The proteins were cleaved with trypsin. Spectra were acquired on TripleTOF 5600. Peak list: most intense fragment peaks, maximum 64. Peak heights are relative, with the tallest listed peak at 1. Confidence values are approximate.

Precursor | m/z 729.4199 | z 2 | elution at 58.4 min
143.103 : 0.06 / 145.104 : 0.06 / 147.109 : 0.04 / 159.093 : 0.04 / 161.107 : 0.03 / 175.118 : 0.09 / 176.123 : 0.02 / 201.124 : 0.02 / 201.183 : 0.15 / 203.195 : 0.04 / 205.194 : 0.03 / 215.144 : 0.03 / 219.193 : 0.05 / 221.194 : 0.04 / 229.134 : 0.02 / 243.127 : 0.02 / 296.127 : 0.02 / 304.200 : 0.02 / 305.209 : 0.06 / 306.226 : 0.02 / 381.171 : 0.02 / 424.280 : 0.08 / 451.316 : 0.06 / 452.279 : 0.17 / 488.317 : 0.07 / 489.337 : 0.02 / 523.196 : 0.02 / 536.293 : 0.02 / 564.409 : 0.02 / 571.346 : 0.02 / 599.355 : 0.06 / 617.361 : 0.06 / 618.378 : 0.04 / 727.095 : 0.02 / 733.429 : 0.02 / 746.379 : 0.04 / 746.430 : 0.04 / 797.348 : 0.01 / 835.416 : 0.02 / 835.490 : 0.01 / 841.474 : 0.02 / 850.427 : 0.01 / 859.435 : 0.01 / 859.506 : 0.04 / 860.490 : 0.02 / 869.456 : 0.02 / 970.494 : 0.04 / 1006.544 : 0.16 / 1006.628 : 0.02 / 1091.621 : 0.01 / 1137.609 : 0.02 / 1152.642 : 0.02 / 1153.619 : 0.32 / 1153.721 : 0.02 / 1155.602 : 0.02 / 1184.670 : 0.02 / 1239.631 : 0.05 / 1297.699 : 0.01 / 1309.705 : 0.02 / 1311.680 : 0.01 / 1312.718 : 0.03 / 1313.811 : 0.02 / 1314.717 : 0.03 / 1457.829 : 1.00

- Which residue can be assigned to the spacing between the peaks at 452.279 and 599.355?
  Gap of 147.076 observed, consistent with residue mass 147.068 for phenylalanine (F).

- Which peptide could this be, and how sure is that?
  [+304.2054]-FFLEETLVR, probability 99%

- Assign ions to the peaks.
  y1: 175.118
cleaved tag: 305.209
a1: 424.280
b1: 452.279
y4: 488.317
a2: 571.346
b2: 599.355
y5: 617.361
b4: 841.474
y8: 1006.544
b7: 1184.670
p: 1457.829